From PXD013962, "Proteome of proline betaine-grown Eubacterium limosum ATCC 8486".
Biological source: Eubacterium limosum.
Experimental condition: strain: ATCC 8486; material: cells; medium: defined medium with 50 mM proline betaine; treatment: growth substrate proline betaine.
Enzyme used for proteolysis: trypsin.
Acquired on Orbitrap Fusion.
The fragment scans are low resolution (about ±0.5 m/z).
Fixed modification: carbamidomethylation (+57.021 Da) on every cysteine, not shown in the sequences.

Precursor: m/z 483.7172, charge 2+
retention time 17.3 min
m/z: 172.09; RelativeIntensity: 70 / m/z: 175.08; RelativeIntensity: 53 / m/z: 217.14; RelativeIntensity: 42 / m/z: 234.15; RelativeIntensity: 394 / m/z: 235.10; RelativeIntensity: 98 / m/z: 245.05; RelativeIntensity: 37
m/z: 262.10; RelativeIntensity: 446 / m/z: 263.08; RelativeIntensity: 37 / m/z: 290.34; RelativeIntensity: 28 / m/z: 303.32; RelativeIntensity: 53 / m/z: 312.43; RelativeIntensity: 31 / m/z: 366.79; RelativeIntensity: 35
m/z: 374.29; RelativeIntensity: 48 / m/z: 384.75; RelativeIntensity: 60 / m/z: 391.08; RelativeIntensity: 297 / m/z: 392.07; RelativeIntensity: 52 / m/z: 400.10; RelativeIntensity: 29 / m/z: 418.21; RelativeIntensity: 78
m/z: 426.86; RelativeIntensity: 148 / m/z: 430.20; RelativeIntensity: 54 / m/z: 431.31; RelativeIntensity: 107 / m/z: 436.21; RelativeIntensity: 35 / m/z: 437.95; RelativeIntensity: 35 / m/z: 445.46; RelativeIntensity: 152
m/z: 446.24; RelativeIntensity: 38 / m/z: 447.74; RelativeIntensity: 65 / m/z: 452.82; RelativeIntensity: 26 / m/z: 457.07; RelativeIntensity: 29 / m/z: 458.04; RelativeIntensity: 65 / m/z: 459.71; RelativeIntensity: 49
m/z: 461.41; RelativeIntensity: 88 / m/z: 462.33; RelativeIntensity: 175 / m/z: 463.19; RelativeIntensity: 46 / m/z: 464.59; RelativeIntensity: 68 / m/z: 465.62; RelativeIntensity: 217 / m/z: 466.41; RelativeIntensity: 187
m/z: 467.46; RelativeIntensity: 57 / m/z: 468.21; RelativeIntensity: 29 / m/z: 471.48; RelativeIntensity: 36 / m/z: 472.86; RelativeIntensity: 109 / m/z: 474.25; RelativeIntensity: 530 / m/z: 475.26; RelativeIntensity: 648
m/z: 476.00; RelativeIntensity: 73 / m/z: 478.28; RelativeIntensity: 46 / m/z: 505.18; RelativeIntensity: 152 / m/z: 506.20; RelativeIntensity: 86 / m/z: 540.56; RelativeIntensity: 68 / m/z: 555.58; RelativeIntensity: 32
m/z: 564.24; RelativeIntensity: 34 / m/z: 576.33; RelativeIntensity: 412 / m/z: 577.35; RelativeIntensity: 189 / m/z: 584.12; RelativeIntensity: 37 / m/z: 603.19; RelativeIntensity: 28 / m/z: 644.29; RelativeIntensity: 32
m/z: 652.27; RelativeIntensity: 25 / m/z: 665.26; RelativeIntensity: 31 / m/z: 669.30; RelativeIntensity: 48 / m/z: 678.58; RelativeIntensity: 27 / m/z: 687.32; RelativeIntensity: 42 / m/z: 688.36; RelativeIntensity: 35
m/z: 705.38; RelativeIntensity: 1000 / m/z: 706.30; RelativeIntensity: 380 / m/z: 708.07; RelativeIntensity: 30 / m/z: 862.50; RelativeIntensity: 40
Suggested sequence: NFEASDGAR, 0.99
Modifications: none; Theoretical neutral mass: 965.4203 Da; Precursor error: -0.4 ppm; Cleavages seen: 7 of 8; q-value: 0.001; Measured neutral mass: 965.420 Da; Order not fixed by the main ion series: G7-A8
Annotation: 175.08 [y1+] | 234.15 [a2+] | 245.05 [b2-NH3+] | 262.10 [b2+] | 303.32 [y3+] | 391.08 [b3+] | 392.07 [b3+ isotope] | 400.10 [y4-H2O+] | 418.21 [y4+] | 426.86 [y8++] | 462.33 [b4+] | 463.19 [b4+ isotope] | 474.25 [p-H2O++] | 505.18 [y5+] | 576.33 [y6+] | 577.35 [y6+ isotope] | 687.32 [y7-H2O+] | 705.38 [y7+] | 706.30 [y7+ isotope]